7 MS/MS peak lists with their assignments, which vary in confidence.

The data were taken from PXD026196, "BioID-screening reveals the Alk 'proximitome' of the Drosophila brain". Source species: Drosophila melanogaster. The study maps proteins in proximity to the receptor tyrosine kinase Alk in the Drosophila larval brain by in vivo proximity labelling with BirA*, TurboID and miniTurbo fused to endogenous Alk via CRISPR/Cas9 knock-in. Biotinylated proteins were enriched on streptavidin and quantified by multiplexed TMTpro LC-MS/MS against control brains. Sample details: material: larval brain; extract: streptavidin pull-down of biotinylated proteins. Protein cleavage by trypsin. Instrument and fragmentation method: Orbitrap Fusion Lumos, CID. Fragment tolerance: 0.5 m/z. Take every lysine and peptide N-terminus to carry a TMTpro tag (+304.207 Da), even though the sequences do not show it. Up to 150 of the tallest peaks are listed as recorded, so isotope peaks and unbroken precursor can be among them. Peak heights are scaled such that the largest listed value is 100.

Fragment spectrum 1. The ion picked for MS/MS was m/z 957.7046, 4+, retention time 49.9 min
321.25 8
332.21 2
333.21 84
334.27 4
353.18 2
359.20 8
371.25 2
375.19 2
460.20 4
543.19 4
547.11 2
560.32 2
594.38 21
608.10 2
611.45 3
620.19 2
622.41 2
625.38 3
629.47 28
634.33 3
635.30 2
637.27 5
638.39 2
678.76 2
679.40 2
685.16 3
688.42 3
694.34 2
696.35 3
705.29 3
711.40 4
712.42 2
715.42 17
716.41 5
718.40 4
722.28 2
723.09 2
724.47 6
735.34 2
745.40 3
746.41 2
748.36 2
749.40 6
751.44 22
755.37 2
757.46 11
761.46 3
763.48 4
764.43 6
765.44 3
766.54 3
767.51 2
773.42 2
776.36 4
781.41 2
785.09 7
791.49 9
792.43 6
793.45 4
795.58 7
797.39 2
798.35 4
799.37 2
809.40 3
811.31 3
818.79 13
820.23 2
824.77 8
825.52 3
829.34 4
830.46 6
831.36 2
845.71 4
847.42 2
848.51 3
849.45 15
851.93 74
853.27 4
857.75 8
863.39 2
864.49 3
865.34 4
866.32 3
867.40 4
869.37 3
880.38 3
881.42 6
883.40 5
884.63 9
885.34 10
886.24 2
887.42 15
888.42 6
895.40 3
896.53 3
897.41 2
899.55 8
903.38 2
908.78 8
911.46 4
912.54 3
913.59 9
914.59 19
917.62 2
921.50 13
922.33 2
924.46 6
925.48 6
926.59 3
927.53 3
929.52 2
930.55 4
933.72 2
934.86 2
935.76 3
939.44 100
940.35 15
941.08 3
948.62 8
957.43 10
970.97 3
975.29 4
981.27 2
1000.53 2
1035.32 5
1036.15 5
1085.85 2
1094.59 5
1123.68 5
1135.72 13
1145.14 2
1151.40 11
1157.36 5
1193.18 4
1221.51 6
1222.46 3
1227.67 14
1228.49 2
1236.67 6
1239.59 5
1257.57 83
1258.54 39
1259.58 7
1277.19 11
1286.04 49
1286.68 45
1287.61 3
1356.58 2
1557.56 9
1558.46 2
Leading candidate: GSNEDEKEAEAGDETVDSVPDSAGDPASTPSR (99%)
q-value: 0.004
Protein: Kismet, isoform C (kis, B7Z002)
Peak labels:
ion	m/z
y3	359.20
y4	460.20
y7	715.42
y8	830.46
y9	887.42
y13	1257.57
y13++	629.47
b10++	849.45
b11++	885.34
b12++	913.59
b16++	1135.72
b19++	1286.04
b25++	1557.56
b18-H2O++	1227.67
b19-H2O++	1277.19
y7 iso1	716.41
y8 iso1	831.36
y9 iso1	888.42
y13 iso1	1258.54

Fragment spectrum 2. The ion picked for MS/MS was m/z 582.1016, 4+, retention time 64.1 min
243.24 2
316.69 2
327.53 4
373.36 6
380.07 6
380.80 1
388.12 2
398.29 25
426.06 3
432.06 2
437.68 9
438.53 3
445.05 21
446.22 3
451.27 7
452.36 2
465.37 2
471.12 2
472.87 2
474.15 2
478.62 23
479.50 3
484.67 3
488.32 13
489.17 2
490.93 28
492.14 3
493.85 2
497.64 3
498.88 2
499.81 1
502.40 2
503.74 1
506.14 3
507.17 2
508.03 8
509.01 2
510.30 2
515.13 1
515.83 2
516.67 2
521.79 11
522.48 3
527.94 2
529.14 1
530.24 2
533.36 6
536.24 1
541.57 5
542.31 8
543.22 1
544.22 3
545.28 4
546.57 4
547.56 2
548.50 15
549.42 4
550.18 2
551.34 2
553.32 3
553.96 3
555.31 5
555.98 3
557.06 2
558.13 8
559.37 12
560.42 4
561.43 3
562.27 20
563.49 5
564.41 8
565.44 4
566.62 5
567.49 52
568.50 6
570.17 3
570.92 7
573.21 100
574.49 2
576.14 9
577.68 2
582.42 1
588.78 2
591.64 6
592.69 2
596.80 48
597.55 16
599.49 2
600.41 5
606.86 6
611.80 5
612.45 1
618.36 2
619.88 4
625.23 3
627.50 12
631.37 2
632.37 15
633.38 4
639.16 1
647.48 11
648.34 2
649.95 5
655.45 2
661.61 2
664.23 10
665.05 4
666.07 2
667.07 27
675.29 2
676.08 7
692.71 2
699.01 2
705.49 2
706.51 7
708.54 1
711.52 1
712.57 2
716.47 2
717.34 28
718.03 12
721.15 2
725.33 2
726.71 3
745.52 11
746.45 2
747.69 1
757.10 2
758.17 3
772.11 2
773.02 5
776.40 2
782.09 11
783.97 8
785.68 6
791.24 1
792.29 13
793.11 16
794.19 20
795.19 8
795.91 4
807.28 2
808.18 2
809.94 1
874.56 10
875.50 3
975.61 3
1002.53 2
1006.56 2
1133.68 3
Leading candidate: VEVLETGTPDPKK (98%)
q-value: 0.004
Peak labels:
ion	m/z
y3++	490.93
y4++	548.50
y5++	596.80
y6++	647.48
y7++	676.08
b2	533.36
b3	632.37
b4	745.52
b5	874.56
b6	975.61
b6++	488.32
b8	1133.68
b8++	567.49
y7-H2O++	667.07
y9-H2O++	782.09
b7-H2O++	508.03
b3 iso1	633.38
b4 iso1	746.45
b5 iso1	875.50

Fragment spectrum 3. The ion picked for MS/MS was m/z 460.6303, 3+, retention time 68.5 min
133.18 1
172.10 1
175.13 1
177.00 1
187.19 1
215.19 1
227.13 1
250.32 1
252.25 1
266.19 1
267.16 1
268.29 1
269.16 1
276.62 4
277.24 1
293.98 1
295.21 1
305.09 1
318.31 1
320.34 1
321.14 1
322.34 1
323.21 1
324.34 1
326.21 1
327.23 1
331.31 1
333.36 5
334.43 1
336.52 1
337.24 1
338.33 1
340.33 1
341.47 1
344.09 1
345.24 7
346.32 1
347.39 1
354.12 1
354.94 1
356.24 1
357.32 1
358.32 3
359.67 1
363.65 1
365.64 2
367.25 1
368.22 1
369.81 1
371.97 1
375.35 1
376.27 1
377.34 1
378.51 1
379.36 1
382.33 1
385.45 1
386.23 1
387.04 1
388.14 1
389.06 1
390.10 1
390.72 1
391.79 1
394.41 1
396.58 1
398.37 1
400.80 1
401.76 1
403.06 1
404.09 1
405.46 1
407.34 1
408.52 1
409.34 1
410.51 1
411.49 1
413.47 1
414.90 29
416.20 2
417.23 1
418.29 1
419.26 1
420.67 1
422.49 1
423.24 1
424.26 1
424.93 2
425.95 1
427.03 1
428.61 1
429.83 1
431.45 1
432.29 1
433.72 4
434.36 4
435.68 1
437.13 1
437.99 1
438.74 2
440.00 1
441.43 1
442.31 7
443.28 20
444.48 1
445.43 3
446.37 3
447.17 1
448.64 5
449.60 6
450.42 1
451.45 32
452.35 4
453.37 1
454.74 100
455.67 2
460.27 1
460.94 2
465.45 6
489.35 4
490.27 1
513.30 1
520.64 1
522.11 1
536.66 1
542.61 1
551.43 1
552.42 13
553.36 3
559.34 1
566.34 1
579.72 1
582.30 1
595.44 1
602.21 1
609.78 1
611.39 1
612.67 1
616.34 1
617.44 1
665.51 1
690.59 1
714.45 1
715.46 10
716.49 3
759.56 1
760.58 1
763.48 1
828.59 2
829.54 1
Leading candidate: AEPLITK (70%); else other (30%)
Peak labels:
ion	m/z
y1	451.45
y2	552.42
y3++	333.36
b4	715.46
b4++	358.32
b5	828.59
b5++	414.90
b6++	465.45
y1-NH3	434.36
p-H2O+++	454.74
y1 iso1	452.35
y2 iso1	553.36
b4 iso1	716.49
b5 iso1	829.54

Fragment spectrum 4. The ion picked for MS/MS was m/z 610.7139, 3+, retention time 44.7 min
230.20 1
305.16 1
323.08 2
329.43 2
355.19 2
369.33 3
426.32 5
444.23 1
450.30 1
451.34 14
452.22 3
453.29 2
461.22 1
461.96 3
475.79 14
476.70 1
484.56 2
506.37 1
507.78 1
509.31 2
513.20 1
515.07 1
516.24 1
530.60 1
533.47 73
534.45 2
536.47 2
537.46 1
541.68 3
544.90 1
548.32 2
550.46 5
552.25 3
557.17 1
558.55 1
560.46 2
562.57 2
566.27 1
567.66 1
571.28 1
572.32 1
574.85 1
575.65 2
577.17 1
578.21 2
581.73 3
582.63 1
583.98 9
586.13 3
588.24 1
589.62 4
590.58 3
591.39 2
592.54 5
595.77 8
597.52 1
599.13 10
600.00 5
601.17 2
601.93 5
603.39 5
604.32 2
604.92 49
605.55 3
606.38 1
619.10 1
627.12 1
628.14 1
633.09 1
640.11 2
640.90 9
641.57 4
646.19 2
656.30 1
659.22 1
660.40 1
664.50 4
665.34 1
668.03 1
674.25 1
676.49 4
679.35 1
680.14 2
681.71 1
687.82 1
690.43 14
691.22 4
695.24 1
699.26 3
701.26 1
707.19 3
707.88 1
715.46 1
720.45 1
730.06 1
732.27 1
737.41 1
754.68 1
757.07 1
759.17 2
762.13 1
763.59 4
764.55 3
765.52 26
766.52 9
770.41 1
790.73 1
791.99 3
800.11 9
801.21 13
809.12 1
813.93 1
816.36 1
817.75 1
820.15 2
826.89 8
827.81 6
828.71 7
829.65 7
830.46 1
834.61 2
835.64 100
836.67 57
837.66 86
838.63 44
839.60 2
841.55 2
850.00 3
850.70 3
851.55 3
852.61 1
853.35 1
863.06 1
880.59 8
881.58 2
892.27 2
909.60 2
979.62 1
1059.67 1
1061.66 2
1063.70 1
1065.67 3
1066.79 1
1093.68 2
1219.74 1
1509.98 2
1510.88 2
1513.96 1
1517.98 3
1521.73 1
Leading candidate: KNVDTNVK (95%)
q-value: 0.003
Protein: palmitoyl-protein hydrolase (CG11935, A0A4D6K2Q0)
Peak labels:
ion	m/z
y1	451.34
y2	550.46
y3	664.50
y4	765.52
y5	880.59
b1++	369.33
b2	851.55
b2++	426.32
b3++	475.79
b4	1065.67
b4++	533.47
b5++	583.98
b6++	640.90
b7++	690.43
p-H2O+++	604.92
y1 iso1	452.22
y3 iso1	665.34
y4 iso1	766.52
b2 iso1	852.61
y5 iso1	881.58
b4 iso1	1066.79

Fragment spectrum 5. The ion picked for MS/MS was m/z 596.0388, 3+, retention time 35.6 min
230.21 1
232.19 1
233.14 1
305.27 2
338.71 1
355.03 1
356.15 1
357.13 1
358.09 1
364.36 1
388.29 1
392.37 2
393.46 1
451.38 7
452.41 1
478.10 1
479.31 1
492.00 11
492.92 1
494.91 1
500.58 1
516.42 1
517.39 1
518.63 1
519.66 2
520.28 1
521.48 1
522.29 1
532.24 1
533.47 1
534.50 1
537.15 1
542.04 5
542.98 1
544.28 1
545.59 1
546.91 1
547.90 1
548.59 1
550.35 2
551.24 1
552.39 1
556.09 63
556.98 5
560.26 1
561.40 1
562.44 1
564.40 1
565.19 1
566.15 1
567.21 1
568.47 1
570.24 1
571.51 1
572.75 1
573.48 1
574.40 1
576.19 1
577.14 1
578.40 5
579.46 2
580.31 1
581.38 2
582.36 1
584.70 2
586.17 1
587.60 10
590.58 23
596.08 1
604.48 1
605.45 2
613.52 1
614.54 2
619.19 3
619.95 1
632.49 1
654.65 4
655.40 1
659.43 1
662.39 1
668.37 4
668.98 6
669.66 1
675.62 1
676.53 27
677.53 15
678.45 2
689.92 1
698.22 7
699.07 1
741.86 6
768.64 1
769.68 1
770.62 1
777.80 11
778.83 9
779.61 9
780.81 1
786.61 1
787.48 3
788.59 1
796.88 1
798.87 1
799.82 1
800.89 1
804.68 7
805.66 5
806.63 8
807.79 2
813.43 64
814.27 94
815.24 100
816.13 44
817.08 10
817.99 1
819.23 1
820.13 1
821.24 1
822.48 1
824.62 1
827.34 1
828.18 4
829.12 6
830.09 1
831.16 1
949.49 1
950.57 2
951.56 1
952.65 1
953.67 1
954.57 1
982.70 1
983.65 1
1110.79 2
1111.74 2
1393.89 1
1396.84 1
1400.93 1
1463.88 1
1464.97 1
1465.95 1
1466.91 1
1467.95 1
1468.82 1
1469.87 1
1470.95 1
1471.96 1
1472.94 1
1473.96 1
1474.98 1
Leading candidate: SSAKQPQK (98%)
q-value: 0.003
Protein: Small ribosomal subunit protein eS25 (RpS25, P48588)
Peak labels:
ion	m/z
y3	676.53
y4	804.68
y5++	619.19
y6++	654.65
y7++	698.22
b4++	492.00
b5	1110.79
b5++	556.09
b7++	668.37
y4-NH3	787.48
y3 iso1	677.53
y4-NH3 iso1	788.59
b5 iso1	1111.74

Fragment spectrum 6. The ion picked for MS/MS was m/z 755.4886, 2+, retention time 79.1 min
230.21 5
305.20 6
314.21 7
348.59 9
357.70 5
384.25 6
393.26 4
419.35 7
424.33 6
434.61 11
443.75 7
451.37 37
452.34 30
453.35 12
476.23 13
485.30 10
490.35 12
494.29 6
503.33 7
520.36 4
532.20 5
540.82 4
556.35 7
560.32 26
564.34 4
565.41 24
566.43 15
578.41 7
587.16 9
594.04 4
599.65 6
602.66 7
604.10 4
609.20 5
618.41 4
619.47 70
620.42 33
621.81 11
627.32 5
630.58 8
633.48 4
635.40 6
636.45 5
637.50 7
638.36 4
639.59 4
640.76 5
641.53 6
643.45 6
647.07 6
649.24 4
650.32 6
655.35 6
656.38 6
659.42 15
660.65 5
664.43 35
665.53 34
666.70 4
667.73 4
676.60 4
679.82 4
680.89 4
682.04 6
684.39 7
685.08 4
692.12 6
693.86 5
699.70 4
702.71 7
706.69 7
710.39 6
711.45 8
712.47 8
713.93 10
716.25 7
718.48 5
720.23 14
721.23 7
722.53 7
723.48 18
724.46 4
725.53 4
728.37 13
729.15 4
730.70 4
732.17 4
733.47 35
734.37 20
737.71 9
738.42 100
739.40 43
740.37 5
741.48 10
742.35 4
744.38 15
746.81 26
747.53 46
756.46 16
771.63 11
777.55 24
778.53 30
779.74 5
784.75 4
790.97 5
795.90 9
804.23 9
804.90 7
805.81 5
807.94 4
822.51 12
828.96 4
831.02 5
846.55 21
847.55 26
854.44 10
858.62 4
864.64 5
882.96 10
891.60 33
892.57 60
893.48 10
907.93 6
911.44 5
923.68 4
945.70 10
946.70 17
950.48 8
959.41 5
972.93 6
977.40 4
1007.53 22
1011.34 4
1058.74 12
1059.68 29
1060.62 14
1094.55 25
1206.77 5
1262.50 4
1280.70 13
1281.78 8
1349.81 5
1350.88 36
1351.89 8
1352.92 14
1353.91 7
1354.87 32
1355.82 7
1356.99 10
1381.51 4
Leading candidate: FLVLNPAK (85%); else other (15%)
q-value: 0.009
Peak labels:
ion	m/z
y1	451.37
y3	619.47
y4	733.47
y5	846.55
y6	945.70
y7	1058.74
b2	565.41
b3	664.43
b4	777.55
b5	891.60
b7	1059.68
a1	424.33
p-H2O++	746.81
y3 iso1	620.42
y4 iso1	734.37
b7 iso1	1060.62

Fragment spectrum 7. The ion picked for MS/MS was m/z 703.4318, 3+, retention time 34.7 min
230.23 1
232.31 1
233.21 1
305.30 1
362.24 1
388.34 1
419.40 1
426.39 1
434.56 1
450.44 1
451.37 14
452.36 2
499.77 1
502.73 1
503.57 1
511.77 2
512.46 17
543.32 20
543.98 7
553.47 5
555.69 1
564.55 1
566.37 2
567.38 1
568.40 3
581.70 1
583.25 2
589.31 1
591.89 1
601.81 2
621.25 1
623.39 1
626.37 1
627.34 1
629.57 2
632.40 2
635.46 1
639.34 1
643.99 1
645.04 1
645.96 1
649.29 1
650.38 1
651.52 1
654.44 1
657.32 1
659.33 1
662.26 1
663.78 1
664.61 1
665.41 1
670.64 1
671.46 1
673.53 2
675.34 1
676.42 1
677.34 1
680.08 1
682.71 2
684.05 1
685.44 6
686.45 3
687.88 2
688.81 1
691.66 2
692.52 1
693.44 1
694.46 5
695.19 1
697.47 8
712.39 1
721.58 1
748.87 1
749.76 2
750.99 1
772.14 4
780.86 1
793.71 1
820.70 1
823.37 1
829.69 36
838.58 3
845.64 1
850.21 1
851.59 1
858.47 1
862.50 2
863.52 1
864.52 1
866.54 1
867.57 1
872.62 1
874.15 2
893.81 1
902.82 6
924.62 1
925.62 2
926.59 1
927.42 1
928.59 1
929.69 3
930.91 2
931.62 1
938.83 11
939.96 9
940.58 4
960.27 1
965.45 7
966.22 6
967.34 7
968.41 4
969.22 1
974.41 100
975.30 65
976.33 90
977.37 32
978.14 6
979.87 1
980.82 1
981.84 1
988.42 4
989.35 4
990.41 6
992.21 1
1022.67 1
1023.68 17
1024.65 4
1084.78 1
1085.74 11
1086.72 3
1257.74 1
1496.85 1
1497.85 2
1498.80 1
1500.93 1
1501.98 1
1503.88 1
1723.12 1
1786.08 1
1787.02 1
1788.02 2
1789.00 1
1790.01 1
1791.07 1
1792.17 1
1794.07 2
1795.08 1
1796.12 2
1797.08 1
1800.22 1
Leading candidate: GGKGDSKDK (85%); else other (15%)
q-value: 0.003
Protein: Large ribosomal subunit protein uL2 (RpL8, Q9V3G1)
Peak labels:
ion	m/z
y1	451.37
y2	566.37
y4	1085.74
y4++	543.32
y6++	629.57
y8++	874.15
b5	1023.68
b5++	512.46
b7++	772.14
b8++	829.69
b8+++	553.47
y1 iso1	452.36
b5 iso1	1024.65
y4 iso1	1086.72